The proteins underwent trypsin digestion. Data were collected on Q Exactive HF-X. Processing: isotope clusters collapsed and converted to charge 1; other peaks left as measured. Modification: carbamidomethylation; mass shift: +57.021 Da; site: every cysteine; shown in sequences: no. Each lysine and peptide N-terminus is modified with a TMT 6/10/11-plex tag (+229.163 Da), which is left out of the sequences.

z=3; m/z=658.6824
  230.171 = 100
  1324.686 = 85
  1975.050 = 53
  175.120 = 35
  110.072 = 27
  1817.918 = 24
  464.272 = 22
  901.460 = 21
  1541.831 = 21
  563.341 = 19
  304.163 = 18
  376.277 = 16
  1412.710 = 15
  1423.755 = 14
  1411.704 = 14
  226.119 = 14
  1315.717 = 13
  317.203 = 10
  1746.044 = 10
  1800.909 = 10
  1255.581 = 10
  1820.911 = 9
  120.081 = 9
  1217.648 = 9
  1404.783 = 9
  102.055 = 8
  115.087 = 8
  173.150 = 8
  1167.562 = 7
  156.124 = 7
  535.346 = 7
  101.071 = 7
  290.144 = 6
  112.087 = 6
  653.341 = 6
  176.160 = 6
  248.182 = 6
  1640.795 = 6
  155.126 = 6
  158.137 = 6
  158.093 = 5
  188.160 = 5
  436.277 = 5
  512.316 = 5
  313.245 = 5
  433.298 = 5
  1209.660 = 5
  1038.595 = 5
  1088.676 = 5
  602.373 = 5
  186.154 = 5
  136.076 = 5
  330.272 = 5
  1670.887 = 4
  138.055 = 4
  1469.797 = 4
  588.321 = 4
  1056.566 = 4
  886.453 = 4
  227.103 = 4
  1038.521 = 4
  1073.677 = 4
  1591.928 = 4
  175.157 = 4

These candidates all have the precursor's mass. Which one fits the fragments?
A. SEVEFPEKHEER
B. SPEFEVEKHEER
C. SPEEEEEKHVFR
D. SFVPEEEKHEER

Choose D, SFVPEEEKHEER. Per candidate, the matched b and y ions number 8 for A, 8 for B, 2 for C and 10 for D.

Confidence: confident, 99%
Matched peaks:
  175.120 y1
  304.163 y2
  1056.566 y6
  1411.704 y9
  317.203 b1
  464.272 b2
  563.341 b3
  1404.783 b8
  1541.831 b9
  1670.887 b10
  158.093 y1-NH3
  436.277 a2
  535.346 a3
  102.055 Imm-E
  110.072 Imm-H
  112.087 Imm-R-NH3
  120.081 Imm-F
  230.171 tag ion
  1412.710 y9 M+1